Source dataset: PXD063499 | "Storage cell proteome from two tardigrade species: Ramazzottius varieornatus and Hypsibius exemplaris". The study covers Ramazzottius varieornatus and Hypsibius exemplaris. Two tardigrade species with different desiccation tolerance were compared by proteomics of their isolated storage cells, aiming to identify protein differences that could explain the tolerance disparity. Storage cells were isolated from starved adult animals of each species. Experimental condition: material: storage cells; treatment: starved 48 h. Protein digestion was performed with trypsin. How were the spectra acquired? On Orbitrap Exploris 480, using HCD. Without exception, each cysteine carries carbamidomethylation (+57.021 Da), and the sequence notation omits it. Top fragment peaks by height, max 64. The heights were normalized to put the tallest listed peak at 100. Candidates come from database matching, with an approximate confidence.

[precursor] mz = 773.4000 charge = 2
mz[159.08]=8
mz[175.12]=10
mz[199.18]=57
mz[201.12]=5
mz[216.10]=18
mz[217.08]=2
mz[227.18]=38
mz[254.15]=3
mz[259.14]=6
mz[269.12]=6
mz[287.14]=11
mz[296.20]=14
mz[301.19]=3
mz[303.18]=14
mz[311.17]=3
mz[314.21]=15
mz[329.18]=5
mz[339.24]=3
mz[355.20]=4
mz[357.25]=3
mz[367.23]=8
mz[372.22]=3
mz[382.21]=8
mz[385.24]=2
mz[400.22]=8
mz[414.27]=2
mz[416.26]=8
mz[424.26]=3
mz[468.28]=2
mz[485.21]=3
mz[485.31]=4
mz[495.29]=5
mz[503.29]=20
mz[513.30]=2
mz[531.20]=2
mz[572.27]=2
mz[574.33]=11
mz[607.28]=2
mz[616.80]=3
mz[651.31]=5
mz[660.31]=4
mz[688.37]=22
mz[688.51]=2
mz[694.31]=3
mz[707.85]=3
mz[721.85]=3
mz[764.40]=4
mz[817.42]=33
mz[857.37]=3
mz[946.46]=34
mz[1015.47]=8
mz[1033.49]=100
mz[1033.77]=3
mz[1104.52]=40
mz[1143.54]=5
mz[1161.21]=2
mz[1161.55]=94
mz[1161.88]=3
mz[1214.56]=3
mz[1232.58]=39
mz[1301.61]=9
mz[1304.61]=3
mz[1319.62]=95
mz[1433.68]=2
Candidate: LLSAGASEENASIQR (prob. 99%)
Modifications: none | Monoisotopic mass: 1544.7794 Da | Intensity explained: 89% | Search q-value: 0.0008 | Organism: Ramazzottius varieornatus | Peptide ends: one end was not made by the enzyme
Peak assignments: {"159.08": "int SA", "175.12": "y(1)", "199.18": "a(2)", "201.12": "int LS", "216.10": "int SAG", "217.08": "int SE", "227.18": "b(2)", "287.14": "int SAGA", "296.20": "b(3)-H2O", "303.18": "y(2)", "314.21": "b(3)", "329.18": "int SIQ", "357.25": "a(4)", "367.23": "b(4)-H2O", "385.24": "b(4)", "400.22": "int ASIQ", "416.26": "y(3)", "424.26": "b(5)-H2O", "485.31": "a(6)", "495.29": "b(6)-H2O", "503.29": "y(4)", "513.30": "b(6)", "572.27": "y(11)-H2O^2", "574.33": "y(5)", "616.80": "y(12)^2", "651.31": "y(13)-H2O^2", "660.31": "y(13)^2", "688.37": "y(6)", "707.85": "y(14)-H2O^2", "817.42": "y(7)", "946.46": "y(8)", "1033.49": "y(9)", "1104.52": "y(10)", "1143.54": "y(11)-H2O", "1161.55": "y(11)", "1232.58": "y(12)", "1301.61": "y(13)-H2O", "1319.62": "y(13)"}